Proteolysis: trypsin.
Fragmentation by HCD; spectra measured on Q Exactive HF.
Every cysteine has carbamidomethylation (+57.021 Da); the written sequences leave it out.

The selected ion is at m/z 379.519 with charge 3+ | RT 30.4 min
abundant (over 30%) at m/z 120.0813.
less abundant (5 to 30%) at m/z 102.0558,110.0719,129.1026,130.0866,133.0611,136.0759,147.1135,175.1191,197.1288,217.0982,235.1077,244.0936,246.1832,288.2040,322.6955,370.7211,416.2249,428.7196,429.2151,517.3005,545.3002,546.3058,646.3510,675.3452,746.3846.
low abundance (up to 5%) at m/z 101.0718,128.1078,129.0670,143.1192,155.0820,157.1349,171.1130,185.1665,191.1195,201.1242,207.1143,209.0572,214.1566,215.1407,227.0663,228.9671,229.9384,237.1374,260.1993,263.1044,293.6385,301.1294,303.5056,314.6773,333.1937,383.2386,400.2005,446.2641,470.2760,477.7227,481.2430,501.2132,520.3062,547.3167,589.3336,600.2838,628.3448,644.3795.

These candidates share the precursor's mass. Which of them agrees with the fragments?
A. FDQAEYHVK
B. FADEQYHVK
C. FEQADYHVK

Choose A, FDQAEYHVK. b and y ions matched: 7 for A, 4 for B and 4 for C.

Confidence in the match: secure, 99%
Annotation: immonium F at 120.0813, y1-H2O at 129.1026, y1 at 147.1135, y6 at 746.3846, y7-NH3++ at 429.2151, DQ internal at 244.0936, immonium H at 110.0719, y4 at 546.3058, immonium Y at 136.0759, a2 at 235.1077, y1-NH3 at 130.0866, y7-H2O++ at 428.7196, y2 at 246.1832, y5 at 675.3452, immonium E at 102.0558, immonium Q at 101.0718, y3 at 383.2386, YH internal at 301.1294, b2 at 263.1044, HV internal at 237.1374, AEYH internal at 501.2132, YHV internal at 400.2005